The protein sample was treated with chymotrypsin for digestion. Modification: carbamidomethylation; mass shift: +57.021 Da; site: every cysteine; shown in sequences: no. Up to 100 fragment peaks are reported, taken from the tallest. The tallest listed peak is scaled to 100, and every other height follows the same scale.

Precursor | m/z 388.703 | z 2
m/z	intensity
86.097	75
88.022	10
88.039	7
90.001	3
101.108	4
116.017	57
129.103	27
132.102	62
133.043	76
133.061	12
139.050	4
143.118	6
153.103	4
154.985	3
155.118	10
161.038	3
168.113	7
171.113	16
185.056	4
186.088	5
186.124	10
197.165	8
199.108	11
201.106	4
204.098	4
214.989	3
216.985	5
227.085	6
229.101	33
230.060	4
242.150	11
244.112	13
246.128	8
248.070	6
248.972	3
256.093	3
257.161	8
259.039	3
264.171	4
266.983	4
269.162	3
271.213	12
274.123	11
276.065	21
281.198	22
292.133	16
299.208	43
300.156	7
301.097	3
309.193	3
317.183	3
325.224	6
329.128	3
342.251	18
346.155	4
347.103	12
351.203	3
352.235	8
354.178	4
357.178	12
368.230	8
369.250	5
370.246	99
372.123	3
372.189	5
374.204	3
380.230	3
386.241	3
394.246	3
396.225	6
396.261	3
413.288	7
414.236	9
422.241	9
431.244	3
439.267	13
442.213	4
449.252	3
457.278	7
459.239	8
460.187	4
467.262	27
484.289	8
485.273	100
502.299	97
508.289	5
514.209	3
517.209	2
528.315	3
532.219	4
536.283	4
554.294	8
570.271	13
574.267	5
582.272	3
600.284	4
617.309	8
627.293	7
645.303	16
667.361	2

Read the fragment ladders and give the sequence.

The precursor ion (m/z 388.703, charge 2+) has a neutral mass of 775.391 Da.

b-ion ladder, read starting at the N-terminus, from a single proton (1.007):
b2 186.124: +185.117 = a gap consistent with G + K
b3 299.208: +113.084 = L/I
b4 370.246: +71.038 = A
b5 485.273: +115.027 = D
b6 645.303: +160.030 = C(+57.02)
End of the b ladder to MH+ - H2O: 113.09 = L/I

These steps get as far as [185.117 Da]LADCL, leaving the gaps open. L = Leu or Ile.

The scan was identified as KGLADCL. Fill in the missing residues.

The gap of 185.117 is KG, calculated 185.116.
Peptide mass: 775.390 Da (calculated).

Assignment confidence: 99%
Matched peaks: 86.097: immonium L/I | 88.039: immonium D | 101.108: a1 | 132.102: y1 | 133.043: immonium C(cam) | 168.113: b2-18 | 186.124: b2 | 242.150: int(GLA) | 271.213: a3 | 274.123: y2-18 | 281.198: b3-18 | 292.133: y2 | 299.208: b3 | 300.156: int(LAD) | 342.251: a4 | 347.103: int(ADC) | 352.235: b4-18 | 357.178: int(GLAD) | 370.246: b4 | 457.278: a5 | 460.187: y4-18 | 467.262: b5-18 | 485.273: b5 | 617.309: a6 | 627.293: b6-18 | 645.303: b6